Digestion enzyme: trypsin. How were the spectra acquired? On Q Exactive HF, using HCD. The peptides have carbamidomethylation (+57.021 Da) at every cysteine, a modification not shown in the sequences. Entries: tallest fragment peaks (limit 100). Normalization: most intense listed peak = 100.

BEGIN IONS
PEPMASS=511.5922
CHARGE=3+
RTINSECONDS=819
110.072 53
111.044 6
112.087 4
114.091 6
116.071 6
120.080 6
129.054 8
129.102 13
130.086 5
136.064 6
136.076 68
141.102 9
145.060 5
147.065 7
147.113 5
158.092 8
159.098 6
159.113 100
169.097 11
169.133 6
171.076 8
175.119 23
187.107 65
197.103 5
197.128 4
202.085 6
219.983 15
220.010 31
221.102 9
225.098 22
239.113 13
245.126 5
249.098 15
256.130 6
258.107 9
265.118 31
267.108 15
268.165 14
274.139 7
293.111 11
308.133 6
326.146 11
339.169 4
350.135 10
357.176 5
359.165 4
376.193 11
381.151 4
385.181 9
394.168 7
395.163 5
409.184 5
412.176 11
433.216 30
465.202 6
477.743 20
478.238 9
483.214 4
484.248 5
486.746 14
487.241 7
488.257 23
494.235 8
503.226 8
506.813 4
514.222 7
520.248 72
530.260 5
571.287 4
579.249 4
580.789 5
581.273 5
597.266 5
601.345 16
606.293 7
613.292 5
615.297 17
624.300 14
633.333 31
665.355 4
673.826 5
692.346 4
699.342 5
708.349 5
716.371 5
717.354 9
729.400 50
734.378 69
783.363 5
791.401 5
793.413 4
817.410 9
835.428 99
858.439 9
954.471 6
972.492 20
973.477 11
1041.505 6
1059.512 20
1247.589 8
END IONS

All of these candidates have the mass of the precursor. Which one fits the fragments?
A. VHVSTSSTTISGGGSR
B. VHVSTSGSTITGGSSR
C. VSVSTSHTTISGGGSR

C = VSVSTSHTTISGGGSR. Matched b and y ions: 8 for A, 3 for B and 17 for C.

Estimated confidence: confident
Peak assignments:
110.072  imm H
112.087  imm R-NH3
145.060  int(SG)
158.092  y1-NH3
159.113  a2
169.097  b2-H2O
175.119  y1
187.107  b2
197.103  int(SH-CO)
221.102  int(HT-H2O)
225.098  int(SH)
239.113  int(HT)
245.126  y2-NH3
256.130  int(SVS-H2O)
268.165  b3-H2O
274.139  int(SVS)
308.133  int(TSH-H2O)
326.146  int(TSH)
359.165  y4-NH3
376.193  y4
433.216  y5
477.743  y10-H2O++
478.238  y10-NH3++
486.746  y10++
503.226  y6-NH3
520.248  y6
530.260  y11++
580.789  y12++
615.297  y13-H2O++
624.300  y13++
633.333  y7
673.826  y14++
708.349  y15-H2O++
716.371  y8-H2O
717.354  y15++
734.378  y8
817.410  y9-H2O
835.428  y9
954.471  y10-H2O
972.492  y10
1041.505  y11-H2O
1059.512  y11
1247.589  y13